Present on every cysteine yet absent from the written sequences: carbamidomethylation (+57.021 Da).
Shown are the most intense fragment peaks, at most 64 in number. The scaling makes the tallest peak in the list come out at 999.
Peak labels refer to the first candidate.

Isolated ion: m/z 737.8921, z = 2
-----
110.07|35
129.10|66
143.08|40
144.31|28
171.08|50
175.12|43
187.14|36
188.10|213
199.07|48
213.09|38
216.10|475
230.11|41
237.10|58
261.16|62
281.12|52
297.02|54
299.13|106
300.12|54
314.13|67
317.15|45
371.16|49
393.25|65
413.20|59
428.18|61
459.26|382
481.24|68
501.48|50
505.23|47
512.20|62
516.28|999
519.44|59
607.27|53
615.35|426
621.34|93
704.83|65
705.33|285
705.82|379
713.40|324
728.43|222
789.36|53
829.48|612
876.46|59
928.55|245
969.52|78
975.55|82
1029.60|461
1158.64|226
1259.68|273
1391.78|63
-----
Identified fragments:
261.16 → y(2) +NK
459.26 → y(4) +PT
516.28 → y(5) +G
615.35 → y(6) +V
728.43 → y(7) +L
829.48 → y(8) +T
928.55 → y(9) +V
1029.60 → y(10) +T
1158.64 → y(11) +E
1259.68 → y(12) +T
216.10 → b(2) +NT
317.15 → b(3) +T
129.10 → y(1)-H2O
621.34 → y(12)-H2O++
199.07 → b(2)-NH3
299.13 → b(3)-H2O
300.12 → b(3)-NH3
428.18 → b(4)-H2O
188.10 → a(2)
Assignment: NTTETVTLVGPTNK, probability 0.99
Modified residues: none
Molecular formula: C62H107N17O24
Calculated monoisotopic mass: 1473.7675 Da
Error: +1.5 ppm
From protein: Protein FAM78B (FAM78B, Q5VT40)
Residues: 117-130
Neutral mass: 1473.770 Da
Residues whose order the peaks leave open: N1-T2, P11-T12, N13-K14

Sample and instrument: This one is from Homo sapiens. The method of fragmentation was HCD.